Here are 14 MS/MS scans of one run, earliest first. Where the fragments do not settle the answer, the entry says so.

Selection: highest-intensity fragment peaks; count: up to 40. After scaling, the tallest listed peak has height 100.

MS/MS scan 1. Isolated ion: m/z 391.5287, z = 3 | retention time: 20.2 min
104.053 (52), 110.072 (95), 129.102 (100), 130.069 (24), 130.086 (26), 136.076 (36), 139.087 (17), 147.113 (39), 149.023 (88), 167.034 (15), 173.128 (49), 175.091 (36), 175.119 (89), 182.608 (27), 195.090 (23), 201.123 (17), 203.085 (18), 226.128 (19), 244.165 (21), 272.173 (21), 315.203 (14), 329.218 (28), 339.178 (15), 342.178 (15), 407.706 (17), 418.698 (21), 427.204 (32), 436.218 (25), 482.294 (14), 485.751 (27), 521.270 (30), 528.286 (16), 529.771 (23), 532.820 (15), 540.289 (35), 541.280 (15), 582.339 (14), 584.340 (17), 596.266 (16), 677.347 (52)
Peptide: MAVGHHIHDR [confident, 99%]
Peak annotations:
m/z 104.053: immonium M
m/z 110.072: immonium H
m/z 175.091: a2
m/z 175.119: y1
m/z 195.090: int(GH)
m/z 203.085: b2
m/z 339.178: y5++
m/z 407.706: y6++
m/z 427.204: y3
m/z 436.218: y7++
m/z 485.751: y8++
m/z 521.270: y9++
m/z 540.289: y4
m/z 677.347: y5

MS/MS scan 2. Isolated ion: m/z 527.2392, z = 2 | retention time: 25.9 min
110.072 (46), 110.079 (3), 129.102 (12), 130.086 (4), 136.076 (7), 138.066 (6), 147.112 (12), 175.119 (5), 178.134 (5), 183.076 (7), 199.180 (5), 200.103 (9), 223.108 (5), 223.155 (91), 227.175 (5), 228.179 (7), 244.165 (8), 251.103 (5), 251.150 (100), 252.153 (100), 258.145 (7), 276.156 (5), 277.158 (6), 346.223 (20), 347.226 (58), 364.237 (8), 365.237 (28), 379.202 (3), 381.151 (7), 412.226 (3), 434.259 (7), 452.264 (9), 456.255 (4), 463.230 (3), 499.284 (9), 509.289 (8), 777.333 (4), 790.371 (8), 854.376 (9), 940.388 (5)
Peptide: AQNDVM(+15.99)TMK [leaning, 70%]; alternatively IYEQDEEK [doubtful, 10%]
Another sequence also explains some of the peaks.
Peak annotations (first sequence):
m/z 129.102: y1-H2O
m/z 130.086: y1-NH3
m/z 147.112: y1
m/z 183.076: b2-NH3
m/z 200.103: b2
m/z 379.202: y3
m/z 790.371: y7-CH4SO
m/z 854.376: y7

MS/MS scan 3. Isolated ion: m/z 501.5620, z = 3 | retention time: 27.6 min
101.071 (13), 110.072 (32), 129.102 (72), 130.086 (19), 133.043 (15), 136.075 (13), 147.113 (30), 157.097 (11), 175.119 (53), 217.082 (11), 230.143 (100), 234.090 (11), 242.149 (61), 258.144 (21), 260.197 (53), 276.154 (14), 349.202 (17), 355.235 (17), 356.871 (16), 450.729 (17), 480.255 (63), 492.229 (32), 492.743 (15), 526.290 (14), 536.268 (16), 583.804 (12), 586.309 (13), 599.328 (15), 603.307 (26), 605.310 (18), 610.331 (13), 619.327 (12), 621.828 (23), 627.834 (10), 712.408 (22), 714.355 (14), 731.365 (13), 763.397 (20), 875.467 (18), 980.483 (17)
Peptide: SNGHTSADQLSEEK [fairly confident, 90%]
Peak annotations:
m/z 101.071: immonium Q
m/z 110.072: immonium H
m/z 129.102: y1-H2O
m/z 130.086: y1-NH3
m/z 147.113: y1
m/z 258.144: y2-H2O
m/z 276.154: y2
m/z 492.229: y4
m/z 605.310: y5

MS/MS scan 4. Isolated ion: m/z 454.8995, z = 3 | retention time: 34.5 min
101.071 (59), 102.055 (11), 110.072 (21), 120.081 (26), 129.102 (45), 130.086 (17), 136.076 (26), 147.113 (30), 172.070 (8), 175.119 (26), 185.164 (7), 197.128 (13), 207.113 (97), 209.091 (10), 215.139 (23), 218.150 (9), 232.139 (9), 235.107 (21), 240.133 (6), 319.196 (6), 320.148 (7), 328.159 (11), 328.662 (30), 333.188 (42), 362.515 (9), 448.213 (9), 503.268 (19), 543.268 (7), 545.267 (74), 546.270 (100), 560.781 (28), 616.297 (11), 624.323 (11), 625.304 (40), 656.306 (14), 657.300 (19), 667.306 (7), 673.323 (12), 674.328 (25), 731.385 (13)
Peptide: LEDDRSSLQTAK [confident, 99%]
Peak annotations:
m/z 101.071: immonium Q
m/z 102.055: immonium E
m/z 129.102: y1-H2O
m/z 130.086: y1-NH3
m/z 147.113: y1
m/z 215.139: a2
m/z 218.150: y2
m/z 319.196: y3
m/z 503.268: y9++
m/z 560.781: y10++
m/z 616.297: y11-H2O++
m/z 625.304: y11++

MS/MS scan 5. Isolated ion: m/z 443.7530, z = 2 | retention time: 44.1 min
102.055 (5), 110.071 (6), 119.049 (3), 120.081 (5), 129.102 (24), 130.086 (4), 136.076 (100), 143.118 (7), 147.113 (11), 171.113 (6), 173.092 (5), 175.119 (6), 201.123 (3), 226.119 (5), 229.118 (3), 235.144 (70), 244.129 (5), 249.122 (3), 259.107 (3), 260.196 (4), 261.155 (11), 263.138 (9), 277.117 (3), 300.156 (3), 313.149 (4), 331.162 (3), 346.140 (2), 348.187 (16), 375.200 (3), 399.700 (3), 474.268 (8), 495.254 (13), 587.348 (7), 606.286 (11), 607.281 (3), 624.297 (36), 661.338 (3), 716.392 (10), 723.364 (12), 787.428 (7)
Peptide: VAEIVAER [fairly confident, 90%]
Peak annotations:
m/z 102.055: immonium E
m/z 143.118: a2
m/z 171.113: b2
m/z 175.119: y1
m/z 300.156: b3
m/z 375.200: y3
m/z 474.268: y4
m/z 587.348: y5
m/z 716.392: y6
m/z 787.428: y7

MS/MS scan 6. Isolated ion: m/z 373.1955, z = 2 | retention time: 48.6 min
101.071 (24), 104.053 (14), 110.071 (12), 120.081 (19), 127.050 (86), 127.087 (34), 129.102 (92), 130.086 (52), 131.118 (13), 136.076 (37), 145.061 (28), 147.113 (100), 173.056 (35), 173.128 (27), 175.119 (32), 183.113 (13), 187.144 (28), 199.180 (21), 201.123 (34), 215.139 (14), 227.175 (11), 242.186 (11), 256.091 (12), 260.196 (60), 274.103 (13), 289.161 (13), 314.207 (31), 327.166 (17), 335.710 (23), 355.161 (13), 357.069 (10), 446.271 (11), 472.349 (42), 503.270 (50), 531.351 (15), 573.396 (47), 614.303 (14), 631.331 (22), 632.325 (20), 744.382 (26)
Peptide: (+42.01)-ADAASLR [fairly confident, 90%]
Peak annotations:
m/z 175.119: y1
m/z 446.271: y4
m/z 632.325: y6

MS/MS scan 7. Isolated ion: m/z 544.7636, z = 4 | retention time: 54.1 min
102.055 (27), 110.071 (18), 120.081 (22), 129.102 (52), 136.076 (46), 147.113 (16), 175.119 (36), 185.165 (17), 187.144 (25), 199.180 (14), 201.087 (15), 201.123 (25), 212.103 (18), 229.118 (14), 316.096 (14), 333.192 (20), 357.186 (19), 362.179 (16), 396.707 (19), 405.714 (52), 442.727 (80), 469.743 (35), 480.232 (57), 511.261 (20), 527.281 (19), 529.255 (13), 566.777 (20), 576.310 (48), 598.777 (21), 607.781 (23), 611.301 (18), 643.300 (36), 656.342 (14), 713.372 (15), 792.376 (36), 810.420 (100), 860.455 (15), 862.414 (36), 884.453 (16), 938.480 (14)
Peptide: IKEEYEVAEM(+15.99)GAPHGSASVR [fairly confident, 90%]
Peak annotations:
m/z 102.055: immonium E
m/z 110.071: immonium H
m/z 136.076: immonium Y
m/z 175.119: y1
m/z 201.087: int(AE)
m/z 201.123: int(EV-CO)
m/z 229.118: int(EV)
m/z 357.186: y7++
m/z 396.707: y8-H2O++
m/z 405.714: y8++
m/z 469.743: y10++
m/z 576.310: y6
m/z 598.777: y12-H2O++
m/z 607.781: y12++
m/z 611.301: y13-CH4SO++
m/z 643.300: y13++
m/z 713.372: y7
m/z 792.376: b6
m/z 810.420: y8
m/z 938.480: y10

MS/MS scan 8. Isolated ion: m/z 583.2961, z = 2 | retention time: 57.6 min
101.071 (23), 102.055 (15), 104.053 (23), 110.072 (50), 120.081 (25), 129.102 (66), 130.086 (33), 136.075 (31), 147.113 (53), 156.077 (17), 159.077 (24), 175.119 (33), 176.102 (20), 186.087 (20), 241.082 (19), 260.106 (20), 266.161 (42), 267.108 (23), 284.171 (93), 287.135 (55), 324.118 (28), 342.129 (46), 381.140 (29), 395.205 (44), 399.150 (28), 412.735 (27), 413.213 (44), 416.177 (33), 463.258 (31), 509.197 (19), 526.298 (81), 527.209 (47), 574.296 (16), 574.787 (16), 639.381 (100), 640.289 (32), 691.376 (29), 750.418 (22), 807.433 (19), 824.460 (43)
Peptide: (-17.03)-QETGQLLEHK [confident, 99%]
Peak annotations:
m/z 101.071: immonium Q
m/z 102.055: immonium E
m/z 110.072: immonium H
m/z 129.102: y1-H2O
m/z 130.086: y1-NH3
m/z 147.113: y1
m/z 159.077: int(TG)
m/z 186.087: int(GQ)
m/z 241.082: b2
m/z 266.161: y2-H2O
m/z 267.108: int(EH)
m/z 284.171: y2
m/z 287.135: int(TGQ)
m/z 324.118: b3-H2O
m/z 342.129: b3
m/z 381.140: b4-H2O
m/z 395.205: y3-H2O
m/z 399.150: b4
m/z 412.735: y7++
m/z 413.213: y3
m/z 416.177: int(ETGQ)
m/z 463.258: y8++
m/z 509.197: b5-H2O
m/z 526.298: y4
m/z 527.209: b5
m/z 574.787: prec-NH3++
m/z 639.381: y5
m/z 640.289: b6
m/z 750.418: y6-NH3
m/z 807.433: y7-NH3
m/z 824.460: y7

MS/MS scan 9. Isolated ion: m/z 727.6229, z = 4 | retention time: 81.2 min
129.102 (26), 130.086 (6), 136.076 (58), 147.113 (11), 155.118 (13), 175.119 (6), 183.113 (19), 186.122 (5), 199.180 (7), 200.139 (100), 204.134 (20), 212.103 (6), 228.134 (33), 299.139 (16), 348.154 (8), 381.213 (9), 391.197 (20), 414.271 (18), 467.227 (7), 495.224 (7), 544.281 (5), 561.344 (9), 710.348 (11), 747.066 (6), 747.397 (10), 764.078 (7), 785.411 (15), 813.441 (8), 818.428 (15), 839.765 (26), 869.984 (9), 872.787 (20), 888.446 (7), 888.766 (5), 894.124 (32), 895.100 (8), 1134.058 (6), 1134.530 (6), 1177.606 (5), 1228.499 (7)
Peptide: NLYYDEDQKLNM(+15.99)KDNVRPLQPLGK [fairly confident, 90%]
Peak annotations:
m/z 129.102: y1-H2O
m/z 130.086: y1-NH3
m/z 136.076: immonium Y
m/z 147.113: y1
m/z 186.122: y2-H2O
m/z 200.139: a2
m/z 204.134: y2
m/z 228.134: b2
m/z 391.197: b3
m/z 414.271: y4
m/z 561.344: y10++
m/z 747.066: y19+++
m/z 747.397: y19+++ isotope
m/z 785.411: y20+++
m/z 813.441: y14++
m/z 839.765: y21+++
m/z 869.984: y15++
m/z 894.124: y22+++
m/z 1177.606: y20++

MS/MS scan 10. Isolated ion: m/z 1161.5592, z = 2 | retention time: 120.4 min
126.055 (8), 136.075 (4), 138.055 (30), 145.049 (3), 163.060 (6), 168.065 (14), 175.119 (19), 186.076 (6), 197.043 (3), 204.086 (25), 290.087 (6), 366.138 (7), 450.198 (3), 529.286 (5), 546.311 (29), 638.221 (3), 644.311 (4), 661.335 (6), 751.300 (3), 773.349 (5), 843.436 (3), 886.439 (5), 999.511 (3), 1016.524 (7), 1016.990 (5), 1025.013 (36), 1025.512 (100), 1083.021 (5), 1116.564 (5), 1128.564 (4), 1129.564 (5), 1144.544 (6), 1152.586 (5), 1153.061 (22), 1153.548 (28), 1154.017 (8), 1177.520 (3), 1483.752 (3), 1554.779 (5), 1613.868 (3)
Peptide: ASDGFC(+57.02)IAQNIELIEDSQRR [fairly confident, 90%]
Peak annotations:
m/z 175.119: y1
m/z 529.286: y4-NH3
m/z 546.311: y4
m/z 638.221: b6
m/z 644.311: y5-NH3
m/z 661.335: y5
m/z 751.300: b7
m/z 773.349: y6-NH3
m/z 886.439: y7-NH3
m/z 999.511: y8-NH3
m/z 1025.013: y17++
m/z 1128.564: y9-NH3
m/z 1129.564: y9-NH3 isotope
m/z 1153.061: prec-NH3++
m/z 1177.520: b11
m/z 1483.752: y12-NH3
m/z 1554.779: y13-NH3

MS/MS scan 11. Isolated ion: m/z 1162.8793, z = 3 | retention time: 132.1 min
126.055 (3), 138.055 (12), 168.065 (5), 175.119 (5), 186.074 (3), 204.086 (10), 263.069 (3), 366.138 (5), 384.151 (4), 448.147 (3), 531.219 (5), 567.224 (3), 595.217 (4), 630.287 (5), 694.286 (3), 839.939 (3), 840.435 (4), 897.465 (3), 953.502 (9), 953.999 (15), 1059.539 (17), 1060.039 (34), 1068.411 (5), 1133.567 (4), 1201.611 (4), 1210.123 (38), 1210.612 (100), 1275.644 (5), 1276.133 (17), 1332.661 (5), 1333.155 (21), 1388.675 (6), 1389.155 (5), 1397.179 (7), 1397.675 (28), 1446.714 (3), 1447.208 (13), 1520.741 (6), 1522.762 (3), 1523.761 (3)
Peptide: GGADM(+15.99)FVENMPGFPDNIRPSSSGGYWVAAATIR [fairly confident, 90%]
Peak annotations:
m/z 175.119: y1
m/z 384.151: b5-CH4SO
m/z 448.147: b5
m/z 531.219: b6-CH4SO
m/z 567.224: a6
m/z 595.217: b6
m/z 630.287: b7-CH4SO
m/z 694.286: b7
m/z 839.939: y16++
m/z 840.435: y16++ isotope
m/z 953.502: y18++
m/z 953.999: y18++ isotope
m/z 1059.539: y20++
m/z 1060.039: y20++ isotope
m/z 1068.411: b10
m/z 1201.611: y23-NH3++
m/z 1210.123: y23++
m/z 1275.644: y24++
m/z 1332.661: y25++
m/z 1388.675: y26-NH3++
m/z 1397.179: y26++
m/z 1446.714: y27++
m/z 1522.762: y15
m/z 1523.761: y15 isotope

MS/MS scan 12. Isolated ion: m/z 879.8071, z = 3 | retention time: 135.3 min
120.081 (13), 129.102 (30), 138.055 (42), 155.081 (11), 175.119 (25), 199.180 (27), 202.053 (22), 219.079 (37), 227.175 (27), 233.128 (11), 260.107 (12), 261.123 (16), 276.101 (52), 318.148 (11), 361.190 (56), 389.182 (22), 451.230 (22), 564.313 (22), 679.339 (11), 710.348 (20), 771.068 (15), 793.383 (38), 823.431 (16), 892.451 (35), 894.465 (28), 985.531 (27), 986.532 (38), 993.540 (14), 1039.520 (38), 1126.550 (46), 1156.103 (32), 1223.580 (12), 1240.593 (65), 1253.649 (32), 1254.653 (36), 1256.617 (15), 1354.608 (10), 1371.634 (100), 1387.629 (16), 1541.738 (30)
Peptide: LLTPGFHYDVLKPYVAIFAESTR [fairly confident, 90%]
Peak annotations:
m/z 120.081: immonium F
m/z 175.119: y1
m/z 199.180: a2
m/z 227.175: b2
m/z 710.348: y6
m/z 823.431: y7
m/z 894.465: y8
m/z 993.540: y9
m/z 1253.649: y11
m/z 1254.653: y11 isotope

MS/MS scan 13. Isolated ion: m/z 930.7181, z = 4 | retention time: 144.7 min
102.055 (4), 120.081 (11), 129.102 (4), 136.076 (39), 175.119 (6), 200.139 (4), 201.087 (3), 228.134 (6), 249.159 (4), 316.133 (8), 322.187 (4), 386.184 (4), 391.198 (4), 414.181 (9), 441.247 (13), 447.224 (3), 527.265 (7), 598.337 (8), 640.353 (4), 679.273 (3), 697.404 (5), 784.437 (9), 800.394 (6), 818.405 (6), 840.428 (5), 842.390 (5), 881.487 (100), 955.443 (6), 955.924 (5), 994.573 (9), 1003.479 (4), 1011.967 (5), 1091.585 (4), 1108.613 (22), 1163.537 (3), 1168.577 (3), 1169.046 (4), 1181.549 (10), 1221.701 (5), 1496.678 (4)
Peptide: ENKFDALFTDPAM(+15.99)PC(+57.02)GVILAEYLNLPSVYLFR [fairly confident, 90%]
Peak annotations:
m/z 102.055: a1
m/z 120.081: immonium F
m/z 136.076: immonium Y
m/z 175.119: y1
m/z 200.139: int(LN-CO)
m/z 201.087: int(AE)
m/z 228.134: int(LN)
m/z 316.133: int(PAM(+15.99))
m/z 322.187: y2
m/z 391.198: int(KFD)
m/z 414.181: int(PC(+57.02)GV)
m/z 441.247: y7++
m/z 447.224: int(FDAL)
m/z 527.265: int(PC(+57.02)GVI)
m/z 598.337: y4
m/z 640.353: int(PC(+57.02)GVIL)
m/z 697.404: y5
m/z 784.437: y6
m/z 800.394: b7-H2O
m/z 818.405: b7
m/z 881.487: y7
m/z 994.573: y8
m/z 1011.967: b18++
m/z 1091.585: y9-NH3
m/z 1108.613: y9
m/z 1163.537: b10-H2O
m/z 1181.549: b10
m/z 1221.701: y10
m/z 1496.678: b13

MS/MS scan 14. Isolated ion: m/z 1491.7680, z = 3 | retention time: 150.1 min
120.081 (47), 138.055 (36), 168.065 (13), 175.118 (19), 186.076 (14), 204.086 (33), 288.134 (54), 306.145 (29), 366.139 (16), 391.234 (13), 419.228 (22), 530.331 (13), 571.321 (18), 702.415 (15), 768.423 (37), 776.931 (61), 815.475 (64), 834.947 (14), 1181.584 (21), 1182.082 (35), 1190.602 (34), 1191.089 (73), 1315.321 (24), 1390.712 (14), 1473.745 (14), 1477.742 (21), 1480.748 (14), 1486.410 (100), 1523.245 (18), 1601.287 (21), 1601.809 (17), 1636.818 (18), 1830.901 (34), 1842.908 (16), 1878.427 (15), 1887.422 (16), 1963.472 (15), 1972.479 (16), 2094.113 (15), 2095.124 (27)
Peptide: GTFLLGLAETSLAGVANHLLDC(+57.02)FIYEDQIRPQDREELLR [tentative, 60%]
Peak annotations:
m/z 120.081: immonium F
m/z 175.118: y1
m/z 288.134: b3-H2O
m/z 306.145: b3
m/z 391.234: a4
m/z 419.228: b4
m/z 530.331: y4
m/z 571.321: b6-H2O
m/z 702.415: b7
m/z 768.423: y12-NH3++
m/z 776.931: y12++
m/z 815.475: y6
m/z 1181.584: y18-H2O++
m/z 1182.082: y18-NH3++
m/z 1190.602: y18++
m/z 1477.742: y23-H2O++
m/z 1963.472: b35-H2O++
m/z 1972.479: b35++
m/z 2094.113: b21
m/z 2095.124: b21 isotope

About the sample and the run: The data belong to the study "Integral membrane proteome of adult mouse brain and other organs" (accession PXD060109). Organism of origin: Mus musculus. Cleaved with trypsin.